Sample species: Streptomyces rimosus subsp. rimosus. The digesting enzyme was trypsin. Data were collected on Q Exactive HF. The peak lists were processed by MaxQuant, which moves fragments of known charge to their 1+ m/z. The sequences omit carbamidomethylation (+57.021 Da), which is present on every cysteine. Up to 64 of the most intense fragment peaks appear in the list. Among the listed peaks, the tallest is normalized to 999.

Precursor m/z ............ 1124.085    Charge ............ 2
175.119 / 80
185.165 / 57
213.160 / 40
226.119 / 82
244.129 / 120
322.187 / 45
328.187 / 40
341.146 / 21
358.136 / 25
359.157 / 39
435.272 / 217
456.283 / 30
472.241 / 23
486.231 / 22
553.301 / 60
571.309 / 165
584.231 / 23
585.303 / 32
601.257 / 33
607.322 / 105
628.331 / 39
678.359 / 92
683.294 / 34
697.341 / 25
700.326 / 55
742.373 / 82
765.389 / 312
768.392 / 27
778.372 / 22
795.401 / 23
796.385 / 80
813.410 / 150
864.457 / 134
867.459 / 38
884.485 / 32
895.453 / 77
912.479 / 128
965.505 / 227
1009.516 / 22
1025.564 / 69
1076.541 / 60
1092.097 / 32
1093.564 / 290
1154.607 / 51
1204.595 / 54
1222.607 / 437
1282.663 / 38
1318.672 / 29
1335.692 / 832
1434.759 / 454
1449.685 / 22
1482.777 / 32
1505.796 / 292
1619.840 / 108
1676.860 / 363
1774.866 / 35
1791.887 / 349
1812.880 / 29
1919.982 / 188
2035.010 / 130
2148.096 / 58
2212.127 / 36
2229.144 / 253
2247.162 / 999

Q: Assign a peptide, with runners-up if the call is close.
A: VLDKDGNAVLEQTVSAGDIFR (confidence 0.99)

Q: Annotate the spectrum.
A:
mz,ion
175.119,y1
185.165,a2
213.160,b2
244.129,int DK
322.187,y2
328.187,b3
358.136,int DGNA
359.157,int DKD
435.272,y3
456.283,b4
472.241,int LDKD
553.301,b5-H2O
571.309,b5
607.322,y5
628.331,b6
678.359,y6
742.373,b7
765.389,y7
795.401,b8-H2O
796.385,b8-NH3
813.410,b8
864.457,y8
884.485,a9
895.453,b9-NH3
912.479,b9
965.505,y9
1025.564,b10
1076.541,y10-NH3
1093.564,y10
1154.607,b11
1204.595,y11-H2O
1222.607,y11
1282.663,b12
1318.672,y12-NH3
1335.692,y12
1434.759,y13
1482.777,b14
1505.796,y14
1619.840,y15
1676.860,y16
1774.866,y17-NH3
1791.887,y17
1919.982,y18
2035.010,y19
2148.096,y20
2247.162,prec

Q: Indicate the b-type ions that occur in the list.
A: b2, b3, b4, b5, b6, b7, b8, b9, b10, b11, b12 and b14.